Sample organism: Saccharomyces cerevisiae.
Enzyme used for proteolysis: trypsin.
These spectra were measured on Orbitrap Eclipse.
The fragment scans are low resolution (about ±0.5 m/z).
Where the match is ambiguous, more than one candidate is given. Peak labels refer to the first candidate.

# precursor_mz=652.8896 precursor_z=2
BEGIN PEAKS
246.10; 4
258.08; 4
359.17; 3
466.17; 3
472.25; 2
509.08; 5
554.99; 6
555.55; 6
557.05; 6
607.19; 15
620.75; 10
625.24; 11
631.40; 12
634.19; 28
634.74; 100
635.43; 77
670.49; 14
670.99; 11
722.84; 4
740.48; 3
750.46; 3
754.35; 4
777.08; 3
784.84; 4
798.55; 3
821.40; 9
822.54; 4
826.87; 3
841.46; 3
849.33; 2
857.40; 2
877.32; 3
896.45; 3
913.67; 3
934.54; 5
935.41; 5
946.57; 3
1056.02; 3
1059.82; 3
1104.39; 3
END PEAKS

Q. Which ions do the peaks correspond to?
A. 246.10 y_2 +AR | 359.17 y_3 +L | 472.25 y_4 +L | 635.43 y_5 +Y | 821.40 y_6 +W | 934.54 y_7 +I | 258.08 b_3 +SIG | 670.49 b_6 +LIW | 946.57 b_8 +YL | 822.54 y_6 M+1

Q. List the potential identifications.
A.
1. SIGLIWYLLAR (confident)

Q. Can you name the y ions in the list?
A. y2, y3, y4, y5, y6 and y7.

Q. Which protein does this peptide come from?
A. Small ribosomal subunit protein uS2B (RPS0B, P46654), residues 169 to 179 (shared; other genes: 1).

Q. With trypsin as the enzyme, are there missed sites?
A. There are none.

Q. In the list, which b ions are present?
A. b3, b6 and b8.